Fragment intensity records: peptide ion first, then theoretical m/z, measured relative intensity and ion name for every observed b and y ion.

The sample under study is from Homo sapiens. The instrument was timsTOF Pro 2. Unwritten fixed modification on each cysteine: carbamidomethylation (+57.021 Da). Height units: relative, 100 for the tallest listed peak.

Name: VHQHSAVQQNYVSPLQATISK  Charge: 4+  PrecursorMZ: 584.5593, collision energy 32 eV
234.145 12 y2
237.135 20 b2
380.198 23 b7++
444.228 31 b8++
448.277 18 y4
472.774 25 y9++
502.252 19 b4
508.257 58 b9++
519.314 20 y5
565.279 100 b10++
646.810 32 b11++
647.372 40 y6
660.321 26 b6
759.390 18 b7
760.456 24 y7
788.387 24 b14++
857.509 5 y8
887.448 13 b8
944.541 14 y9
1292.613 13 b11

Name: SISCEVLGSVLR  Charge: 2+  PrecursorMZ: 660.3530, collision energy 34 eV
201.123 28 b2
387.271 29 y3
448.186 63 b4
474.303 96 y4
531.325 100 y5
577.229 41 b5
644.409 90 y6
676.297 34 b6
743.477 71 y7
789.381 14 b7
872.520 73 y8
1032.551 14 y9
1119.583 21 y10

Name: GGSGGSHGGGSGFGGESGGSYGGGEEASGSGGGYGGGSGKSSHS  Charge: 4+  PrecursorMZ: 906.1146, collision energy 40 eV
530.216 62 b14++
558.726 46 b15++
597.238 48 b8
602.289 20 y6
623.248 30 b16++
713.303 34 y17++
723.785 44 b19++
767.301 32 b20++
798.312 38 b11
855.334 30 b12
860.386 38 y10
905.854 17 b23++
906.375 100 y21++
934.365 39 b24++
934.886 35 y22++
963.396 39 y23++
1023.449 16 y11
1044.928 31 y24++
1059.424 28 b14
1116.955 62 y26++
1145.466 60 y27++
1188.982 39 y28++
1446.563 47 b19

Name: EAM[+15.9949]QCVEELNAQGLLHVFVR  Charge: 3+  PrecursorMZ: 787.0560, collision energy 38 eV
421.256 65 y3
520.324 47 y4
627.359 13 y11++
636.212 60 b5
657.383 76 y5
683.901 82 y12++
735.280 9 b6
748.423 52 y13++
770.467 100 y6
812.944 47 y14++
862.478 67 y15++
940.573 25 y8
942.493 80 y16++
993.365 32 b8
1006.523 44 y17++
1068.631 15 y9
1080.040 63 y18++
1139.668 44 y10
1253.711 18 y11

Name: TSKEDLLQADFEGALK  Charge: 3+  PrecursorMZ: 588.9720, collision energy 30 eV
388.255 25 y4
446.225 42 b4
489.748 100 y9++
517.298 27 y5
551.275 44 b10++
561.251 32 b5
664.366 42 y6
674.336 33 b6
724.867 67 y13++
779.393 25 y7
787.420 44 b7
809.902 41 b15++
850.430 30 y8
915.478 31 b8
978.489 38 y9
986.515 40 b9

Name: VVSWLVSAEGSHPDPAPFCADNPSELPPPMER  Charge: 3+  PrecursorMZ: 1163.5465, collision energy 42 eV
629.308 87 y5
726.360 100 y6
771.440 46 b7
839.444 33 y7
842.477 72 b8
1152.572 47 y10
1169.034 84 b22++
1382.140 39 b26++
1509.192 82 y28++

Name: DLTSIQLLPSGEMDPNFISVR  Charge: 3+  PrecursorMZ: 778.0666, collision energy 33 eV
330.166 27 b3
361.219 24 y3
416.737 27 y7++
417.198 33 b4
474.251 32 y8++
474.303 38 y4
530.282 65 b5
539.771 30 y9++
604.292 6 y10++
621.372 25 y5
658.341 35 b6
724.846 78 y13++
735.415 27 y6
771.425 62 b7
781.388 31 y14++
832.468 33 y7
837.930 40 y15++
884.509 100 b8
947.495 17 y8
1068.594 21 b10
1078.535 21 y9
1254.658 23 b12
1264.599 29 y11
1385.698 20 b13
1500.725 21 b14